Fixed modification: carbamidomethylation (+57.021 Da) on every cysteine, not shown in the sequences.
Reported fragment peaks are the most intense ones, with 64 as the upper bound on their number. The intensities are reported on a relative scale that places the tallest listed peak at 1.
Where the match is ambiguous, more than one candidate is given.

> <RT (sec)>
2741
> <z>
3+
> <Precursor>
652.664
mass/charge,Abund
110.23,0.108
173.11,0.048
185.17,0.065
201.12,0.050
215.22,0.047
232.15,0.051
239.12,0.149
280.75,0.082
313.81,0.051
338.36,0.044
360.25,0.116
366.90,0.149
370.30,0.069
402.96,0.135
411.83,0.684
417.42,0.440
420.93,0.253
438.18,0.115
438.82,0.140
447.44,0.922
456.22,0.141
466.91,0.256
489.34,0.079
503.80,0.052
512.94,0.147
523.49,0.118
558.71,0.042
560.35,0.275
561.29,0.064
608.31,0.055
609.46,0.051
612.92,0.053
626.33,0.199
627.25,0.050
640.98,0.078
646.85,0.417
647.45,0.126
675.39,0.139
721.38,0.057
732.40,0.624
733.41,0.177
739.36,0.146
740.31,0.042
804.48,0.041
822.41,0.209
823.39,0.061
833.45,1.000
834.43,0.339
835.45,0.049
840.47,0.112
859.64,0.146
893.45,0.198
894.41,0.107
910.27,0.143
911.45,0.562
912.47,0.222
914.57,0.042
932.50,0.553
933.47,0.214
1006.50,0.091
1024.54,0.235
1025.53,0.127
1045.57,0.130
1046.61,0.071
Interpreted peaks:
833.45 y8
447.44 b9-H2O^2+
732.40 y7
911.45 b9
932.50 y9
417.42 y8^2+
646.85 p-H2O^3+
834.43 y8 13C
560.35 y5
466.91 y9^2+
420.93 b8^2+
1024.54 b10
912.47 b9 13C
933.47 y9 13C
626.33 b6
893.45 b9-H2O
733.41 y7 13C
239.12 b2
512.94 b10^2+
859.64 y17^2+
739.36 b7
910.27 y18^2+
456.22 b9^2+
675.39 y6
1045.57 y10
1025.53 b10 13C
523.49 y10^2+
360.25 y3
840.47 b8
894.41 b9-H2O 13C
1006.50 b10-H2O
280.75 y5^2+
489.34 y4
1046.61 y10 13C
370.30 b7^2+
561.29 y5 13C
608.31 b6-H2O
612.92 b12^2+
503.80 b10-H2O^2+
313.81 b6^2+
232.15 y2
627.25 b6 13C
215.22 y2-NH3
338.36 y6^2+
558.71 y11^2+
914.57 y9-H2O
740.31 b7 13C
Rank 1: HTGNSELTAIVTGDAEKGR
Assignment confidence: confident, 99%
Modifications: none
Intensity explained: 82%
Bond coverage: 14 of 18
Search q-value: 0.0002

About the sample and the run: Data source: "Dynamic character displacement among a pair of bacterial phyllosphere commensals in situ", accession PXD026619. Species listed for the study: Rhizobium sp. Leaf68 and Sphingomonas sp. Leaf257. Enzyme used for proteolysis: trypsin. Spectra from Orbitrap Fusion, fragmentation method HCD. Low-resolution MS/MS; allow 0.5 m/z on fragment masses.